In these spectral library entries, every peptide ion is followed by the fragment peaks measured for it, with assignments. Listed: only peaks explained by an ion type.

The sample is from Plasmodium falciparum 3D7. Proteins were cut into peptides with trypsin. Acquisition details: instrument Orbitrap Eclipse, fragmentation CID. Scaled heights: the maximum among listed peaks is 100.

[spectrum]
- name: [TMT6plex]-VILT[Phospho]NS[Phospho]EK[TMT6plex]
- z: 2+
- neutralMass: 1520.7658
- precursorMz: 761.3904
m/z  RA  assignment
329.239  38  b1
376.276  46  y1
442.323  49  b2
505.319  66  y2
555.408  58  b3
574.341  27  y3-H3PO4
638.445  100  b4-H3PO4
688.384  66  y4-H3PO4
752.489  25  b5-H3PO4
786.361  29  y4
869.398  37  y5-H3PO4
919.487  33  b6-H3PO4
982.482  36  y6-H3PO4
1048.529  34  b7-H3PO4
1095.567  34  y7-H3PO4
P(correct): 0.99